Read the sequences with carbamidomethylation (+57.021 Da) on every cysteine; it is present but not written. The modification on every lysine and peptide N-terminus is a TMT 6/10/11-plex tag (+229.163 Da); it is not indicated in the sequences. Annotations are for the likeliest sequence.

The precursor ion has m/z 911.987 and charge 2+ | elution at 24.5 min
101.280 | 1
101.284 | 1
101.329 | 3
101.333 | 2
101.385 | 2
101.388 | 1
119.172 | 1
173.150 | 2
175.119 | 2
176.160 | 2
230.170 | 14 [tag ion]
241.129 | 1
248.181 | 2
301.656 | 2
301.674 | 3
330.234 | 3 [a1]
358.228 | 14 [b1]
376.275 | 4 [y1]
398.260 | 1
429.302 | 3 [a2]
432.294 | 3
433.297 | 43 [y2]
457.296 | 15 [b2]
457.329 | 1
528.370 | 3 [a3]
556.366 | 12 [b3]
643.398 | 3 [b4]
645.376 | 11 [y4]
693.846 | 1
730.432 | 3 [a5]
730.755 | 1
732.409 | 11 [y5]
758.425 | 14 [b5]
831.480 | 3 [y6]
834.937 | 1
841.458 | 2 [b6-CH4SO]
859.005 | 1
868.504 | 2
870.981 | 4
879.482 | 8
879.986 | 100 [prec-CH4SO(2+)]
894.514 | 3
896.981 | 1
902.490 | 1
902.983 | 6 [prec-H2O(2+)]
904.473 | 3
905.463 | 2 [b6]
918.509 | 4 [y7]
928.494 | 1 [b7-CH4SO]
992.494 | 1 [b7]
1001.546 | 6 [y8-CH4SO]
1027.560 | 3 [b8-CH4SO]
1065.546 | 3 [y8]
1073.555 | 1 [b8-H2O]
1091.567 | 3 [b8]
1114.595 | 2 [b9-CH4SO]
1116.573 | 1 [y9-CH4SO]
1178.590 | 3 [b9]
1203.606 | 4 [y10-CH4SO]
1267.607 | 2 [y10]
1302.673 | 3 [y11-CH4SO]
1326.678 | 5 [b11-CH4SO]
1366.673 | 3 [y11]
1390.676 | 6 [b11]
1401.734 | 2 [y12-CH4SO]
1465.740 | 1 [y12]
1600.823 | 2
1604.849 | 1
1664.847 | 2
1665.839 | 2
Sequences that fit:
  QVVSDM[Oxidation]SVSPDGK (99%)
Formula: C71[13C]8H133N17[15N]2O27S
Calculated mass: 1821.9548 Da
Intensity explained: 83%
Bond coverage: 11 of 12
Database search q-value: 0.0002
Source protein: WD40 repeat domain-containing protein (DQK91_09075, A0A6P1ZGB4)
Precursor neutral mass: 1821.959 Da

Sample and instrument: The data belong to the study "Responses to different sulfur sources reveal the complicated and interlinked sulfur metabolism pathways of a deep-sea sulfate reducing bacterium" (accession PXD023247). The material is from Oceanidesulfovibrio marinus. Experimental condition: run type: fraction series; strain: CS1; material: cells. The peptides result from digestion with trypsin. Mass spectrometer: Q Exactive Plus. Fragmentation method: HCD.